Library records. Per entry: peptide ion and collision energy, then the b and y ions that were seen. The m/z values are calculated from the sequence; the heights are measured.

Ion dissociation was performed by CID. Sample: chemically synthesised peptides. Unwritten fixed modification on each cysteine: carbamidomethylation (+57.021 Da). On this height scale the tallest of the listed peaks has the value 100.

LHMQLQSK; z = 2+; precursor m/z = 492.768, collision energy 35
436.226 / 100% [y_7^2+]; 734.387 / 99% [y_6];
251.150 / 75% [b_2]; 475.287 / 67% [y_4];
234.145 / 34% [y_2]; 603.346 / 24% [y_5];
382.191 / 22% [b_3]; 751.392 / 11% [b_6];
623.333 / 7% [b_5]; 510.249 / 6% [b_4];
838.424 / 5% [b_7]; 362.203 / 4% [y_3];
871.445 / 2% [y_7]

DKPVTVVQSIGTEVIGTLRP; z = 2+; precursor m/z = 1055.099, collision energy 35
997.586 / 100% [y_19^2+]; 1042.589 / 40% [y_10];
1242.705 / 31% [y_12]; 1469.832 / 31% [y_14];
1370.764 / 23% [y_13]; 543.325 / 19% [y_5];
1155.673 / 17% [y_11]; 656.409 / 15% [y_6];
867.493 / 14% [b_8]; 985.568 / 14% [y_9];
884.520 / 11% [y_8]; 933.538 / 11% [y_18^2+];
755.477 / 10% [y_7]; 1566.874 / 10% [b_15];
640.366 / 9% [b_6]; 1354.721 / 9% [b_13];
1568.901 / 9% [y_15]; 1669.948 / 8% [y_16];
739.435 / 7% [b_7]; 954.525 / 7% [b_9];
1453.790 / 7% [b_14]; 1124.631 / 6% [b_11];
621.856 / 5% [y_12^2+]; 1067.609 / 5% [b_10];
486.303 / 4% [y_4]; 541.298 / 3% [b_5];
1225.679 / 3% [b_12]; 385.256 / 2% [y_3];
440.250 / 2% [b_4]; 919.517 / 2% [b_18^2+];
1623.895 / 2% [b_16]; 1769.017 / 2% [y_17];
1838.027 / 2% [b_18]; 1866.069 / 2% [y_18];
521.798 / 1% [y_10^2+]; 784.954 / 1% [y_15^2+];
812.451 / 1% [b_16^2+]; 862.975 / 1% [b_17^2+]

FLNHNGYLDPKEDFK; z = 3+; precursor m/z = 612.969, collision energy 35
772.362 / 100% [b_13^2+]; 1074.500 / 43% [b_9];
382.203 / 39% [y_6^2+]; 294.181 / 36% [y_2];
788.873 / 13% [y_13^2+]; 763.398 / 11% [y_6];
731.852 / 7% [y_12^2+]; 538.251 / 6% [y_4];
846.389 / 5% [b_7]; 512.262 / 4% [b_4];
577.790 / 4% [y_9^2+]; 714.849 / 4% [b_12^2+];
845.415 / 4% [y_14^2+]; 959.473 / 4% [b_8];
496.258 / 3% [y_8^2+]; 586.280 / 3% [b_10^2+];
663.322 / 3% [y_11^2+]; 666.346 / 3% [y_5];
261.160 / 2% [b_2]; 375.203 / 2% [b_3];
409.208 / 2% [y_3]; 439.716 / 2% [y_7^2+];
480.240 / 2% [b_8^2+]; 878.425 / 2% [y_7];
537.754 / 1% [b_9^2+]; 626.305 / 1% [b_5];
683.326 / 1% [b_6]; 991.509 / 1% [y_8]

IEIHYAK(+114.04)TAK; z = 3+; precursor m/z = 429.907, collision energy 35
523.293 / 100% [y_8^2+]; 587.814 / 72% [y_9^2+];
243.134 / 13% [b_2]; 398.222 / 6% [y_6^2+];
466.751 / 6% [y_7^2+]; 561.336 / 5% [y_4];
795.436 / 5% [y_6]; 485.261 / 3% [b_7^2+];
493.277 / 3% [b_4]; 632.373 / 3% [y_5];
319.198 / 2% [y_3]; 571.304 / 2% [b_9^2+];
328.674 / 1% [b_5^2+]; 364.192 / 1% [b_6^2+];
535.785 / 1% [b_8^2+]

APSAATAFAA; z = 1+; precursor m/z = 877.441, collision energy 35
788.394 / 100% [b_9]; 717.357 / 60% [b_8];
570.288 / 19% [b_7]; 499.251 / 5% [b_6];
480.245 / 3% [y_5]; 327.166 / 2% [b_4];
551.282 / 2% [y_6]; 398.203 / 1% [b_5]

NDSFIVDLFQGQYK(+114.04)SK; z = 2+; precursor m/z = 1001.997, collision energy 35
1327.664 / 100% [y_10]; 824.426 / 97% [y_6];
1099.553 / 95% [y_8]; 1426.733 / 69% [y_11];
952.485 / 48% [y_7]; 1212.637 / 45% [y_9];
639.346 / 29% [y_4]; 887.462 / 26% [y_14^2+];
577.262 / 21% [b_5]; 476.283 / 18% [y_3];
904.441 / 17% [b_8]; 1539.817 / 17% [y_12];
1051.510 / 16% [b_9]; 676.330 / 14% [b_6];
791.357 / 14% [b_7]; 944.976 / 13% [y_15^2+];
1769.849 / 12% [b_14]; 767.405 / 11% [y_5];
843.946 / 11% [y_13^2+]; 1179.568 / 11% [b_10];
464.178 / 10% [b_4]; 770.412 / 7% [y_12^2+];
1364.648 / 6% [b_12]; 1527.711 / 6% [b_13];
1236.589 / 5% [b_11]; 317.109 / 3% [b_3];
713.870 / 3% [y_11^2+]; 928.944 / 2% [b_15^2+];
1686.885 / 2% [y_13]; 1856.881 / 2% [b_15];
550.280 / 1% [y_8^2+]; 664.336 / 1% [y_10^2+]